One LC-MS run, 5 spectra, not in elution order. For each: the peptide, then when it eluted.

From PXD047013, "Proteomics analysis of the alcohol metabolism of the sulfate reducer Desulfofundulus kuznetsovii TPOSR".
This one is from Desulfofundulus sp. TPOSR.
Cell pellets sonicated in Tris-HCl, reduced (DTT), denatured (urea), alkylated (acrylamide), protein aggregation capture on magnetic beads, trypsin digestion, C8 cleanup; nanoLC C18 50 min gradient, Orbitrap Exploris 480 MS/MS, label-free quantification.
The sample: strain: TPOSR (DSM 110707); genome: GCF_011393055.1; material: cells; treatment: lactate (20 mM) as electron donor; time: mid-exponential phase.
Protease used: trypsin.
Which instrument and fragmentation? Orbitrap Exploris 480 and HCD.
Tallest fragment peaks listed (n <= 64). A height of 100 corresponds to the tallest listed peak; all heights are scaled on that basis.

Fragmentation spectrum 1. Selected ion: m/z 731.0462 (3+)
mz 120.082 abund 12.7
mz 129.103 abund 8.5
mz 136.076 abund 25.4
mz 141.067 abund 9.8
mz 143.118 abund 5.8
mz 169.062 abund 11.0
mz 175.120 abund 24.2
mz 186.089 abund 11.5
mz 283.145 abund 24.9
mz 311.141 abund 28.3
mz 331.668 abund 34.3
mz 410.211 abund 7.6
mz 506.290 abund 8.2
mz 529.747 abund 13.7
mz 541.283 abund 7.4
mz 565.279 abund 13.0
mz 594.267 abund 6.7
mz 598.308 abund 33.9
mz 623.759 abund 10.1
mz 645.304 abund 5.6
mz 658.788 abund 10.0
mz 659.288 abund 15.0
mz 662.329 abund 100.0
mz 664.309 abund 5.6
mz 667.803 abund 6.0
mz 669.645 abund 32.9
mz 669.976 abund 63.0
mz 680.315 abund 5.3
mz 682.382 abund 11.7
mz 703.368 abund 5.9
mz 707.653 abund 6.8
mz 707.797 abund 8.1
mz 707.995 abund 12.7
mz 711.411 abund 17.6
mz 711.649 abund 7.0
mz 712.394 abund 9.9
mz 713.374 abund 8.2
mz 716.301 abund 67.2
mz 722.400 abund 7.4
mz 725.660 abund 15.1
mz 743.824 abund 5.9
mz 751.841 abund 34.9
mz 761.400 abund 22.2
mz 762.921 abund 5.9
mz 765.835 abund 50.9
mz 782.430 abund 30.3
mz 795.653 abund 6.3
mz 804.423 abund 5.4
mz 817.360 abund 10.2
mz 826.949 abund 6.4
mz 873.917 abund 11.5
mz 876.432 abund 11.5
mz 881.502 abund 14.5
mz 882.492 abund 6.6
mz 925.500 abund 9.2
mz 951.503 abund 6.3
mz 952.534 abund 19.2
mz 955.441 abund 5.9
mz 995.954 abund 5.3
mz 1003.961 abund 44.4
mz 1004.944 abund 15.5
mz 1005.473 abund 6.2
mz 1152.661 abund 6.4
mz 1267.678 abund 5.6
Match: YFVEQTGVDSLAVAIGTAHGR (confidence 99%)
Peak assignments:
m/z 120.082: imm. F
m/z 136.076: imm. Y
m/z 175.120: y1
m/z 283.145: a2
m/z 311.141: b2
m/z 410.211: b3
m/z 541.283: y5
m/z 598.308: y6
m/z 703.368: y15-H2O++
m/z 712.394: y15++
m/z 762.921: y16++
m/z 782.430: y8
m/z 826.949: y17++
m/z 881.502: y9
m/z 952.534: y10
m/z 1152.661: y12
m/z 1267.678: y13
Retention time: 35.4 min

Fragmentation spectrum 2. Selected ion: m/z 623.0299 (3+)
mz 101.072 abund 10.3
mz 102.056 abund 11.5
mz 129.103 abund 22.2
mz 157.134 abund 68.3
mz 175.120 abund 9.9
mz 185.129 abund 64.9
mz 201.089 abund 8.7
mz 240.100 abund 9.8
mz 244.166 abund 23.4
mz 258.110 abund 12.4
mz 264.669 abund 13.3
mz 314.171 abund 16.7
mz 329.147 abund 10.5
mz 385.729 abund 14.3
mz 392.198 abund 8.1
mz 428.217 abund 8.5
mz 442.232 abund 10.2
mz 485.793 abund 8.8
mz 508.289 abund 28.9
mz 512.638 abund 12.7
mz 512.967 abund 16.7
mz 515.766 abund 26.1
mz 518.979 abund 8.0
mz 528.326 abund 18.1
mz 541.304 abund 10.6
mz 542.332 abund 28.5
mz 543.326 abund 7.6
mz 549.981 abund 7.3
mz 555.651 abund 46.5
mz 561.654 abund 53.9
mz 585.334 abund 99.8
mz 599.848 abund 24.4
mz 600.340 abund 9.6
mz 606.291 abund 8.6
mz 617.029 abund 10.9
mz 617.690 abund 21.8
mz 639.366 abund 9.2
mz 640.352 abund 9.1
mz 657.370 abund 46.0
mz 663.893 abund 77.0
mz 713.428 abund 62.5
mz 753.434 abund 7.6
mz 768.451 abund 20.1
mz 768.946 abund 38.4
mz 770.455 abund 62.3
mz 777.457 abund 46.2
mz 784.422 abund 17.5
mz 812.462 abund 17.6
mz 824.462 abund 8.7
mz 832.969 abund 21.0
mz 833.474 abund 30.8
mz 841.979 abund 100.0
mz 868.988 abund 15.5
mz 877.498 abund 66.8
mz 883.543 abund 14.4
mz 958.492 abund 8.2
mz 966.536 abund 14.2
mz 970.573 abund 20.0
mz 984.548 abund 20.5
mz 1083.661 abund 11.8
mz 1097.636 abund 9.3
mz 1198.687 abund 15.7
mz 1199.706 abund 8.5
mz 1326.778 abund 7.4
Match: LAEQVKDLSIIERQPK (confidence 99%)
Peak assignments:
m/z 101.072: imm. Q
m/z 102.056: imm. E
m/z 129.103: y1-H2O
m/z 157.134: a2
m/z 185.129: b2
m/z 201.089: int AE
m/z 240.100: int EQ-H2O
m/z 244.166: y2
m/z 258.110: int EQ
m/z 264.669: y4++
m/z 314.171: b3
m/z 329.147: int AEQ
m/z 385.729: y6++
m/z 428.217: int AEQV
m/z 442.232: b4
m/z 485.793: y8++
m/z 528.326: y4
m/z 541.304: b5
m/z 542.332: y9++
m/z 561.654: y14+++
m/z 585.334: y15+++
m/z 599.848: y10++
m/z 617.029: precursor-H2O+++
m/z 639.366: y5-H2O
m/z 640.352: y5-NH3
m/z 657.370: y5
m/z 663.893: y11++
m/z 713.428: y12++
m/z 753.434: y6-NH3
m/z 768.451: y13-H2O++
m/z 768.946: y13-NH3++
m/z 770.455: y6
m/z 777.457: y13++
m/z 784.422: b7
m/z 812.462: b14++
m/z 832.969: y14-H2O++
m/z 833.474: y14-NH3++
m/z 841.979: y14++
m/z 868.988: y15-NH3++
m/z 877.498: y15++
m/z 883.543: y7
m/z 966.536: b9-H2O
m/z 970.573: y8
m/z 984.548: b9
m/z 1083.661: y9
m/z 1097.636: b10
m/z 1198.687: y10
m/z 1326.778: y11
Retention time: 23.7 min

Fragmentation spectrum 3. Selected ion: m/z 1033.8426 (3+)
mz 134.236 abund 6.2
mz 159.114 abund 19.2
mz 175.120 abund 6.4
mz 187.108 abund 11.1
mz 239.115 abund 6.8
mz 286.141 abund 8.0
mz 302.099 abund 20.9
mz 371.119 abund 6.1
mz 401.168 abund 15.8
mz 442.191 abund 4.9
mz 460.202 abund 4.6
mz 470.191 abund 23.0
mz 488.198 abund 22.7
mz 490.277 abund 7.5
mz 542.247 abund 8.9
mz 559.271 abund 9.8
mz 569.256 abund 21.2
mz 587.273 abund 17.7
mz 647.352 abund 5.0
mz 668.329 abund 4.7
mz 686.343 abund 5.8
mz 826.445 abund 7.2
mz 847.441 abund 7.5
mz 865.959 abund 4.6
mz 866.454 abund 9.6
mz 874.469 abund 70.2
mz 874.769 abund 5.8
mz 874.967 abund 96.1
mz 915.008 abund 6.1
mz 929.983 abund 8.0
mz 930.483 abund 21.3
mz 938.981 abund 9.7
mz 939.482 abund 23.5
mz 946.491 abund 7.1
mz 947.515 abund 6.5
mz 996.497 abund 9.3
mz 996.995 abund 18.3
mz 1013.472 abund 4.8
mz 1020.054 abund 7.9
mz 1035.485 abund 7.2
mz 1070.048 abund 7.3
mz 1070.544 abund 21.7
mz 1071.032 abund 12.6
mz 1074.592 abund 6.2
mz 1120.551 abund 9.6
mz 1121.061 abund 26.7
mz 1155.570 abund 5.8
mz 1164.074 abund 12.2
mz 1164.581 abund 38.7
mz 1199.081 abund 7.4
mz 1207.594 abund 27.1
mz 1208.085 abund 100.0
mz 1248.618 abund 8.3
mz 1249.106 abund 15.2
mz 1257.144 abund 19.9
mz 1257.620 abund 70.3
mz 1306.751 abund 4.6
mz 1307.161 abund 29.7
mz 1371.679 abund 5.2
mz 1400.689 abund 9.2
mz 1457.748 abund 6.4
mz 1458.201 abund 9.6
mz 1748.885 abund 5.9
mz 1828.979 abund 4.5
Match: SVDGEVVSSTFDEPPENHVKVAEMVLER (confidence 99%)
Peak assignments:
m/z 159.114: a2
m/z 175.120: y1
m/z 187.108: b2
m/z 286.141: int GEV
m/z 302.099: int DGE
m/z 401.168: int VDGE
m/z 460.202: a5
m/z 470.191: b5-H2O
m/z 488.198: b5
m/z 559.271: a6
m/z 569.256: b6-H2O
m/z 587.273: b6
m/z 647.352: y5
m/z 668.329: b7-H2O
m/z 686.343: b7
m/z 847.441: y7
m/z 865.959: y15-NH3++
m/z 874.469: y15++
m/z 874.967: y15++ 13C
m/z 929.983: y16-H2O++
m/z 930.483: y16-NH3++
m/z 938.981: y16++
m/z 946.491: y8
m/z 996.497: y17++
m/z 996.995: y17++ 13C
m/z 1013.472: b19++
m/z 1070.048: y18++
m/z 1074.592: y9
m/z 1120.551: y19++
m/z 1155.570: y20-NH3++
m/z 1164.074: y20++
m/z 1199.081: y21-NH3++
m/z 1207.594: y21++
m/z 1248.618: y22-NH3++
m/z 1257.144: y22++
Retention time: 33.1 min

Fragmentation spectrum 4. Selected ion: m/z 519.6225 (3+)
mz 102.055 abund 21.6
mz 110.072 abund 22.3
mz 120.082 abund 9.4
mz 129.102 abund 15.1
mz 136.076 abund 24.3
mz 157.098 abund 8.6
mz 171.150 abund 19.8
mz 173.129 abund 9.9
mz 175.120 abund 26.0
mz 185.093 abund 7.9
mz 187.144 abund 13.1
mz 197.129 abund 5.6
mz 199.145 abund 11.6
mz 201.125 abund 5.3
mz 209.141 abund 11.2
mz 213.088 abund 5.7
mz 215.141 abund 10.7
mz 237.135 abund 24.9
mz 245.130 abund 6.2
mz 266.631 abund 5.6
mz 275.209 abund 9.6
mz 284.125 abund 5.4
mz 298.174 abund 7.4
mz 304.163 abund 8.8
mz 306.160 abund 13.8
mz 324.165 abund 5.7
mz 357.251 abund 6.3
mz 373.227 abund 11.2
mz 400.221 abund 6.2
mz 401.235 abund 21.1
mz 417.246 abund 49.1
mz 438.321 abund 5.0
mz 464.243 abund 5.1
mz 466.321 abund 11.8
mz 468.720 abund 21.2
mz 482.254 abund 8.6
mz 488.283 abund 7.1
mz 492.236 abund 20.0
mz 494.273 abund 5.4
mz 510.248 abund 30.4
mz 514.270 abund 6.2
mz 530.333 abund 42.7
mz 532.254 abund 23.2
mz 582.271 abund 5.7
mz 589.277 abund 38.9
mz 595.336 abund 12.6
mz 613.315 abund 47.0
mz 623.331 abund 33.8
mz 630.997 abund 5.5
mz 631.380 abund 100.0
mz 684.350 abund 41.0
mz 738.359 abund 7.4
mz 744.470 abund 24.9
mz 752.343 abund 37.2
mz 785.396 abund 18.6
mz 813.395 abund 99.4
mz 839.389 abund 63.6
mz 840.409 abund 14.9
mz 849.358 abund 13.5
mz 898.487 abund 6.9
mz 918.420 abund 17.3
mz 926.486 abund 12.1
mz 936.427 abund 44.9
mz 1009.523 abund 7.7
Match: RLMPDAEITIIER (confidence 99%)
Peak assignments:
m/z 102.055: imm. E
m/z 175.120: y1
m/z 284.125: int PDA
m/z 304.163: y2
m/z 400.221: y3-NH3
m/z 401.235: b3
m/z 417.246: y3
m/z 514.270: b9++
m/z 530.333: y4
m/z 613.315: b5
m/z 631.380: y5
m/z 684.350: b6
m/z 744.470: y6
m/z 785.396: a7
m/z 813.395: b7
m/z 898.487: a8
m/z 926.486: b8
m/z 1009.523: b9-H2O
Probably co-isolated: HVSWIPSYGPEMR (3+), giving b2 237.135, y2 306.160, b4 510.248, y4 532.254, y5 589.277, b5 623.331, y6 752.343, y8 936.427
Retention time: 28.9 min

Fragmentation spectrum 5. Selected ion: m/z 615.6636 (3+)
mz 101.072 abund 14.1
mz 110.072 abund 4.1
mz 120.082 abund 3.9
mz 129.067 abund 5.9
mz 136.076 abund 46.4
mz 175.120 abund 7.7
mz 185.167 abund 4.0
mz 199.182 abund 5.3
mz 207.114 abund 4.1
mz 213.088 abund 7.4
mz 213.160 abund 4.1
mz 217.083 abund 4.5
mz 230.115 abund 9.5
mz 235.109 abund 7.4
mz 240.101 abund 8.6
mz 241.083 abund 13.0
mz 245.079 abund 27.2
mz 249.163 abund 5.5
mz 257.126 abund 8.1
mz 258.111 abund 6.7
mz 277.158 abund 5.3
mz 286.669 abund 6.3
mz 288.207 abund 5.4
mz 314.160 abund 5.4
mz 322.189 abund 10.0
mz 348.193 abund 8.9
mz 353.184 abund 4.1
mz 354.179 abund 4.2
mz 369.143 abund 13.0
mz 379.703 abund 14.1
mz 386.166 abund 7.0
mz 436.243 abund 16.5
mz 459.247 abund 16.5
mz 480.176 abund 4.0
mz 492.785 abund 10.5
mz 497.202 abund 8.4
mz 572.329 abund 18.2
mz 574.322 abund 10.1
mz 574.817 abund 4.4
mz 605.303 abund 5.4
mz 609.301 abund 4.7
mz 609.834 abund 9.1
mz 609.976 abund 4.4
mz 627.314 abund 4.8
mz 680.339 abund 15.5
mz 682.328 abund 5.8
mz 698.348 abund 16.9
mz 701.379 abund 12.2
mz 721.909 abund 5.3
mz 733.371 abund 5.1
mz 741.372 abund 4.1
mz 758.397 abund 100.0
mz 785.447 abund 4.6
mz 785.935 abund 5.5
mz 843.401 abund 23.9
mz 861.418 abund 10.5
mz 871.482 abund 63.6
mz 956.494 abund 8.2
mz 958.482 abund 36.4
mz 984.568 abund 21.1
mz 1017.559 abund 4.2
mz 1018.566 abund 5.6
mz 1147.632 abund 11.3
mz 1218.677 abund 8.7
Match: QEQQLAYLIGELHFR (confidence 99%)
Peak assignments:
m/z 101.072: a1
m/z 110.072: imm. H
m/z 120.082: imm. F
m/z 136.076: imm. Y
m/z 175.120: y1
m/z 207.114: int AY-CO
m/z 230.115: a2
m/z 235.109: int AY
m/z 240.101: b2-H2O
m/z 241.083: b2-NH3
m/z 249.163: int YL-CO
m/z 257.126: int QQ
m/z 258.111: b2
m/z 277.158: int YL
m/z 286.669: y4++
m/z 322.189: y2
m/z 348.193: int LAY
m/z 369.143: b3-NH3
m/z 379.703: y6++
m/z 386.166: b3
m/z 436.243: y7++
m/z 459.247: y3
m/z 492.785: y8++
m/z 497.202: b4-NH3
m/z 572.329: y4
m/z 574.322: y9++
m/z 609.301: b5-H2O
m/z 609.834: y10++
m/z 609.976: precursor-NH3+++
m/z 627.314: b5
m/z 680.339: b6-H2O
m/z 698.348: b6
m/z 701.379: y5
m/z 741.372: y6-NH3
m/z 758.397: y6
m/z 785.935: y13-NH3++
m/z 843.401: b7-H2O
m/z 861.418: b7
m/z 871.482: y7
m/z 956.494: b8-H2O
m/z 984.568: y8
m/z 1147.632: y9
m/z 1218.677: y10
Retention time: 42.7 min